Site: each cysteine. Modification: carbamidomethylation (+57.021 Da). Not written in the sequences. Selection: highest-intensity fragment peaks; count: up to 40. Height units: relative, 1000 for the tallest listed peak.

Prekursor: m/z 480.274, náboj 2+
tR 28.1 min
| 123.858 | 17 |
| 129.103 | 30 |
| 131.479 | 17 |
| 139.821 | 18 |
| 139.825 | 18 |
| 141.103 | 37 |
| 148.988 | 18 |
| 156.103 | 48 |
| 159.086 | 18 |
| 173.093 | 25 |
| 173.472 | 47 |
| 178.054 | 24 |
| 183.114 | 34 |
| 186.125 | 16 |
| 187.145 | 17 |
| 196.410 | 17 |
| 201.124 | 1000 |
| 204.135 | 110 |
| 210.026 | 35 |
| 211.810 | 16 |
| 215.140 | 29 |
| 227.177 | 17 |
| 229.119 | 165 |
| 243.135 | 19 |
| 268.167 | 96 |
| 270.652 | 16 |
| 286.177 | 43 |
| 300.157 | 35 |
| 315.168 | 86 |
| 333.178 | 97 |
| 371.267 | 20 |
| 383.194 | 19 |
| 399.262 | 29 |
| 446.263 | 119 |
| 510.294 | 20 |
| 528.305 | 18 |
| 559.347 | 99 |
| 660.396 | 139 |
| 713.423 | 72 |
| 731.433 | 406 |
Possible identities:
- DIATLLEGK: very strong, 99%
Elemental formula: C42H74N10O15; Backbone bonds with an ion: 6 of 8; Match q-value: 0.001; Precursor neutral mass: 958.533 Da; Stretches of unproven order: D1-I2, G8-K9
Peak annotations:
| 123.858 | 17 | "?"
| 129.103 | 30 | "y1-H2O"
| 131.479 | 17 | "?"
| 139.821 | 18 | "?"
| 139.825 | 18 | "?"
| 141.103 | 37 | "?"
| 148.988 | 18 | "?"
| 156.103 | 48 | "?"
| 159.086 | 18 | "?"
| 173.093 | 25 | "internal-AT"
| 173.472 | 47 | "?"
| 178.054 | 24 | "?"
| 183.114 | 34 | "?"
| 186.125 | 16 | "y2-H2O"
| 187.145 | 17 | "internal-TL-CO"
| 196.410 | 17 | "?"
| 201.124 | 1000 | "a2"
| 204.135 | 110 | "y2"
| 210.026 | 35 | "?"
| 211.810 | 16 | "?"
| 215.140 | 29 | "internal-TL"
| 227.177 | 17 | "internal-LL"
| 229.119 | 165 | "b2"
| 243.135 | 19 | "internal-LE"
| 268.167 | 96 | "internal-IAT-H2O"
| 270.652 | 16 | "?"
| 286.177 | 43 | "internal-IAT"
| 300.157 | 35 | "b3"
| 315.168 | 86 | "y3-H2O"
| 333.178 | 97 | "y3"
| 371.267 | 20 | "?"
| 383.194 | 19 | "b4-H2O"
| 399.262 | 29 | "internal-IATL"
| 446.263 | 119 | "y4"
| 510.294 | 20 | "?"
| 528.305 | 18 | "?"
| 559.347 | 99 | "y5"
| 660.396 | 139 | "y6"
| 713.423 | 72 | "y7-H2O"
| 731.433 | 406 | "y7"

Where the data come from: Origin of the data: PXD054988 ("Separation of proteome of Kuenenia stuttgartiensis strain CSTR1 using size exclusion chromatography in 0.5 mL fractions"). Organism of origin: Candidatus Kuenenia stuttgartensis. Experimental condition: run type: fraction series; strain: CSTR1; material: cell extract; extract: size exclusion fraction F17 (0.5 mL); fraction: F17. The protease here was trypsin. Fragmentation by HCD; spectra measured on Orbitrap Fusion.